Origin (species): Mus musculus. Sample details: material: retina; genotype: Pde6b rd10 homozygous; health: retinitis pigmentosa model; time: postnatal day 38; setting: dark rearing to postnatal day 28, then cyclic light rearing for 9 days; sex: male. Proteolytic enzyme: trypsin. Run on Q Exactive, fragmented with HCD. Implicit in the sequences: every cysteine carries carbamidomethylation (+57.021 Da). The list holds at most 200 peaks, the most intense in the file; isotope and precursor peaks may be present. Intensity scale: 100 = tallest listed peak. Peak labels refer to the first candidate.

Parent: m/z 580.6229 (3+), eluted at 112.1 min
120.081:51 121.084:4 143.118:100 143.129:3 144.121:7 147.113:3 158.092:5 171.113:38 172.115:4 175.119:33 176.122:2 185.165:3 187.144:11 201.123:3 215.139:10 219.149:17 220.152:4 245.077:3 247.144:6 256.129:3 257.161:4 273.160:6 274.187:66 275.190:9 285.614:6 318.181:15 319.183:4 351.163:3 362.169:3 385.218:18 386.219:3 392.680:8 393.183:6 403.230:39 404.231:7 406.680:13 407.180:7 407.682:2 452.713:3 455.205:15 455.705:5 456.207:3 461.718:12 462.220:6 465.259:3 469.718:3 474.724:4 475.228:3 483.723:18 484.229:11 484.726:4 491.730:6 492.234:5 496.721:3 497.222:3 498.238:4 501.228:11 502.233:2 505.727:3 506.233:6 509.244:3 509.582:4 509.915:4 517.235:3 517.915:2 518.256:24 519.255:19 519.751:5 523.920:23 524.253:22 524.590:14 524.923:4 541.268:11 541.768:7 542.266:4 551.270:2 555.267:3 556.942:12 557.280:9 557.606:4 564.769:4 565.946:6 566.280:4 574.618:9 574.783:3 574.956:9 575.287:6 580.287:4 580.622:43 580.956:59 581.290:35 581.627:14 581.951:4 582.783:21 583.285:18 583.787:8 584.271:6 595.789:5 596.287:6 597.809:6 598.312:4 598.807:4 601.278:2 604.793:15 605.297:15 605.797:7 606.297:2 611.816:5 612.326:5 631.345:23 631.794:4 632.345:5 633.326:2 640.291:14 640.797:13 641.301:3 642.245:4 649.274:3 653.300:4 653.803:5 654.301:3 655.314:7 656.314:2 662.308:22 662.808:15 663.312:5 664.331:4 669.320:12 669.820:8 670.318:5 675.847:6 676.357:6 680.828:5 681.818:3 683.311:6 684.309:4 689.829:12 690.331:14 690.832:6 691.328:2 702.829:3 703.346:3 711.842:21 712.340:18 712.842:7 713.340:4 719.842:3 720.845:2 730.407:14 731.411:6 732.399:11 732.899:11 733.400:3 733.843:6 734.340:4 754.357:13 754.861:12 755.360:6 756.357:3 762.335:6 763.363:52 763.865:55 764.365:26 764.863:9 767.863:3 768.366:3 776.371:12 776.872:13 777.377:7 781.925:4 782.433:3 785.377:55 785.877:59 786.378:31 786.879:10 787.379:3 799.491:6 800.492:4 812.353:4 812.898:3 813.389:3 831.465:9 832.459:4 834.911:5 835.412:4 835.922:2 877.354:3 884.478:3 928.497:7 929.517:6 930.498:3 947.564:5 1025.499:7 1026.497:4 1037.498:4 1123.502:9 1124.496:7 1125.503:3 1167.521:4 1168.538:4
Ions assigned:
158.09  y_1-17
175.12  y_1
176.12  y_1+i
257.16  y_2-17
274.19  y_2
275.19  y_2+i
385.22  y_3-18
386.22  y_3-18+i
403.23  y_3
404.23  y_3+i
555.27  b_9(2+)
574.62  parent-18(3+)
574.96  parent-18(3+)+i
575.29  parent-18(3+)+2i
580.62  parent(3+)
580.96  parent(3+)+i
581.29  parent(3+)+2i
581.63  parent(3+)+3i
631.35  y_5
632.35  y_5+i
669.32  b_11(2+)
669.82  b_11(2+)+i
670.32  b_11(2+)+2i
733.84  b_12(2+)
734.34  b_12(2+)+i
763.36  y_12-18(2+)
763.87  y_12-17(2+)
764.37  y_12-17(2+)+i
764.86  y_12-17(2+)+2i
Rank 1: VPERWPCSPEVEVR
Estimated confidence: 90%
Also possible: n/a
Modified residues: only the fixed ones; Chemical formula: C76H118N22O23S; Calculated monoisotopic mass: 1738.8461 Da; Precursor mass error: +0.4 ppm; Explained intensity: 28%; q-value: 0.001; Protein's organism: Mus musculus; Observed mass: 1738.847 Da; Order taken from the database: V1-P9, E10-V11